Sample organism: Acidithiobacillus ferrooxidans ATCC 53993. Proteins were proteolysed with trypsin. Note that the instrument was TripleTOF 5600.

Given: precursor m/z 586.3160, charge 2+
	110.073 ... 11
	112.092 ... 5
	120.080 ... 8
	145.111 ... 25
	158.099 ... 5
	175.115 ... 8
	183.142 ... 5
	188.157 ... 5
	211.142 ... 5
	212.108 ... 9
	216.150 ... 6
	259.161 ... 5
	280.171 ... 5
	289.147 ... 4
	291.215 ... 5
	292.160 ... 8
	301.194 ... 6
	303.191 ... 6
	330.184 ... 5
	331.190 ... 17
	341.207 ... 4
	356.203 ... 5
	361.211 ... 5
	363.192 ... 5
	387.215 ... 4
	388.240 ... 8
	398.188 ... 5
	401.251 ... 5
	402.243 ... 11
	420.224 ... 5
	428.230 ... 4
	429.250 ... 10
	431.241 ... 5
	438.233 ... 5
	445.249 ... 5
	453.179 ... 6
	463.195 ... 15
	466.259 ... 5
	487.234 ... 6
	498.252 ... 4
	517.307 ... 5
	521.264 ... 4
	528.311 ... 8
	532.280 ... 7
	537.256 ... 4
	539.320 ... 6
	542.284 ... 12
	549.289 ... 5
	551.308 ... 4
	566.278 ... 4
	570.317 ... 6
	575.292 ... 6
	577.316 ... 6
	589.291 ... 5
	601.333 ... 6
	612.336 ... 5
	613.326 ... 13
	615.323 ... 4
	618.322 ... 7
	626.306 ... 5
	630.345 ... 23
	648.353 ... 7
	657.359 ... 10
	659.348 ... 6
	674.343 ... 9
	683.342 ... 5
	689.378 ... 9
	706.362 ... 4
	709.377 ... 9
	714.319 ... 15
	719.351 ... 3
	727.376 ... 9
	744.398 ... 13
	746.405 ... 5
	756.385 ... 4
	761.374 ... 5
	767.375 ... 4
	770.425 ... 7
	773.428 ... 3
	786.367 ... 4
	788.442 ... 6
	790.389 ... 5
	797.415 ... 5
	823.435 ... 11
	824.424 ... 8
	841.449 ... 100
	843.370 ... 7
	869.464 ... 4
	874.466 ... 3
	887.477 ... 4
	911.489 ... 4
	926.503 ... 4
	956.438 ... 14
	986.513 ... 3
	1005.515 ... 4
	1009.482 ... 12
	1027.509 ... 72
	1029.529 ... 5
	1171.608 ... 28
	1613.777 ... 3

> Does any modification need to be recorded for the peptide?
Yes, list an iTRAQ 4-plex tag on the N-terminus.

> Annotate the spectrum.
y3+ at 363.192, y4+ at 420.224, y6+ at 630.345, y7+ at 744.398, y8+ at 841.449, b1+ at 331.190, b3+ at 542.284, y6-H2O+ at 612.336, y6-NH3+ at 613.326, y7-NH3+ at 727.376, y8-H2O+ at 823.435, y8-NH3+ at 824.424, a1+ at 303.191, precursor-H2O++ at 577.316

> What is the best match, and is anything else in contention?
(itraq4)-WPNPLGSTR
Conf.: confident

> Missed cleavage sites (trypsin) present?
No missed cleavages.

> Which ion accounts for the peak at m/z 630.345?
The identity of the m/z 630.345 peak is y6+: the last 6 residues (PLGSTR), charge 1+.

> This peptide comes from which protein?
L,D-transpeptidase (DN052_06305, A0A2W1K878), residues 129 to 137; it is shared, with other genes numbering 1.